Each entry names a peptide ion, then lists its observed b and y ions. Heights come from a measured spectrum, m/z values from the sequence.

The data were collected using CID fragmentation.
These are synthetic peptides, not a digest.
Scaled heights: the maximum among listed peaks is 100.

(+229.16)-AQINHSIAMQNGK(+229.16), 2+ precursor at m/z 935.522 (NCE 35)
301.207 14 b1
376.276 8 y1
429.266 57 b2
433.297 23 y2
532.806 3 b8^2
542.350 37 b3
547.340 32 y3
598.326 1 b9^2
607.829 1 y9^2
656.393 65 b4
662.356 1 b10^2
664.851 2 y10^2
675.399 33 y4
719.377 2 b11^2
721.393 2 y11^2
747.888 3 b12^2
785.422 9 y12^2
793.452 57 b5
806.439 57 y5
877.476 100 y6
880.484 48 b6
990.560 45 y7
993.568 40 b7
1064.605 43 b8
1077.592 92 y8
1195.646 26 b9
1214.651 51 y9
1323.704 18 b10
1328.694 55 y10
1437.747 14 b11
1441.778 19 y11
1494.768 6 b12
1569.837 5 y12

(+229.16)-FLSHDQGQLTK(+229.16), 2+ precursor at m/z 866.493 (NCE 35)
376.276 30 y1
377.239 24 b1
477.323 15 y2
479.253 8 b6^2
490.323 22 b2
507.764 3 b7^2
571.793 5 b8^2
577.355 22 b3
578.320 7 y8^2
590.407 14 y3
621.836 3 y9^2
628.335 2 b9^2
678.859 6 b10^2
714.414 17 b4
718.466 8 y4
775.488 30 y5
829.441 100 b5
903.546 66 y6
957.499 15 b6
1014.521 8 b7
1018.573 31 y7
1142.579 18 b8
1155.632 24 y8
1242.664 30 y9
1255.663 14 b9
1355.748 25 y10
1356.711 16 b10

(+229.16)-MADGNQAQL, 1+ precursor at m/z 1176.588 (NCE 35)
361.211 5 b1
432.248 9 b2
547.275 82 b3
604.296 5 b4
718.339 22 b5
816.385 4 y8
846.398 59 b6
917.435 67 b7
1045.493 100 b8